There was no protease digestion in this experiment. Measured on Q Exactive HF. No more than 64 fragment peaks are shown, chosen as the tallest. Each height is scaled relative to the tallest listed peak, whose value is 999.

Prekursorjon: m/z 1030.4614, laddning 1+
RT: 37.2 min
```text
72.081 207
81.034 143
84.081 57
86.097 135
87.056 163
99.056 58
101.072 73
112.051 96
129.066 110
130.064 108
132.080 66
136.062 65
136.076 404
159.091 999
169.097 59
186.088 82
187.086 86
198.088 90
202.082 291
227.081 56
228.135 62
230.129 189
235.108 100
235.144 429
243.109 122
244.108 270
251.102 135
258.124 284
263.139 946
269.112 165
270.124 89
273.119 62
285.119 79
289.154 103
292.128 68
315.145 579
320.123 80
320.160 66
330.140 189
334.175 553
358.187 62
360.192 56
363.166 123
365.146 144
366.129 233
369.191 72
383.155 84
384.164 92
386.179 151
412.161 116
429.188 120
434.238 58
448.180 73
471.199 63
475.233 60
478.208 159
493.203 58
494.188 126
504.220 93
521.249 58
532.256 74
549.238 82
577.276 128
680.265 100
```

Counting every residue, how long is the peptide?
9 residues long.

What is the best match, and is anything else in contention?
1. VYAWGANSY: 0.99

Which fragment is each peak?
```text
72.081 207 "immonium V"
81.034 143 "?"
84.081 57 "?"
86.097 135 "?"
87.056 163 "immonium N"
99.056 58 "?"
101.072 73 "internal-GA-CO"
112.051 96 "?"
129.066 110 "internal-GA"
130.064 108 "?"
132.080 66 "?"
136.062 65 "?"
136.076 404 "immonium Y"
159.091 999 "immonium W"
169.097 59 "?"
186.088 82 "internal-AN"
187.086 86 "?"
198.088 90 "?"
202.082 291 "internal-NS"
227.081 56 "?"
228.135 62 "?"
230.129 189 "internal-AW-CO"
235.108 100 "internal-YA"
235.144 429 "a2"
243.109 122 "internal-GAN"
244.108 270 "internal-WG"
251.102 135 "y2-H2O"
258.124 284 "internal-AW"
263.139 946 "b2"
269.112 165 "y2"
270.124 89 "?"
273.119 62 "internal-ANS"
285.119 79 "?"
289.154 103 "?"
292.128 68 "?"
315.145 579 "internal-AWG"
320.123 80 "?"
320.160 66 "?"
330.140 189 "internal-GANS"
334.175 553 "b3"
358.187 62 "?"
360.192 56 "?"
363.166 123 "?"
365.146 144 "y3-H2O"
366.129 233 "?"
369.191 72 "?"
383.155 84 "y3"
384.164 92 "?"
386.179 151 "internal-AWGA"
412.161 116 "?"
429.188 120 "internal-WGAN"
434.238 58 "?"
448.180 73 "?"
471.199 63 "?"
475.233 60 "?"
478.208 159 "internal-YAWG"
493.203 58 "y5-H2O"
494.188 126 "y5-NH3"
504.220 93 "?"
521.249 58 "?"
532.256 74 "?"
549.238 82 "?"
577.276 128 "b5"
680.265 100 "y6-NH3"
```